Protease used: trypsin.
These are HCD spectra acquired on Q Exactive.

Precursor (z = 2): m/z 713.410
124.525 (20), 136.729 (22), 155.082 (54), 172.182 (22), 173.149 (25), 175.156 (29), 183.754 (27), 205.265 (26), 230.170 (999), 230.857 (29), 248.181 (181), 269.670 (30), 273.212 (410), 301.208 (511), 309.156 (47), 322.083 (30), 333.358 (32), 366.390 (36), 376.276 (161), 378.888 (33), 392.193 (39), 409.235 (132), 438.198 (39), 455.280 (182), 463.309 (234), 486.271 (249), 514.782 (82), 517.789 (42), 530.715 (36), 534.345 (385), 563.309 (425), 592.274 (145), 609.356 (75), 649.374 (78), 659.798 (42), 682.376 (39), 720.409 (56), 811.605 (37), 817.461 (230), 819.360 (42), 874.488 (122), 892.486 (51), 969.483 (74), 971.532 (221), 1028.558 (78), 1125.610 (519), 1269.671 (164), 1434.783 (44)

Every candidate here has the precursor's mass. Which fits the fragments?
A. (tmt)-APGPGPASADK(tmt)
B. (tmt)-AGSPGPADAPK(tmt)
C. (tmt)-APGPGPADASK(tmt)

C.

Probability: 99%
Marked peaks:
155.082 → internal PG
230.170 → cleaved tag
273.212 → a1
301.208 → b1
309.156 → internal PGPG
376.276 → y1
409.235 → y6^2
438.198 → internal PGPAD
455.280 → b3
463.309 → y2
486.271 → y8^2
514.782 → y9^2
534.345 → y3
563.309 → y10^2
609.356 → b5
649.374 → y4
720.409 → y5
817.461 → y6
874.488 → y7
971.532 → y8
1028.558 → y9
1125.610 → y10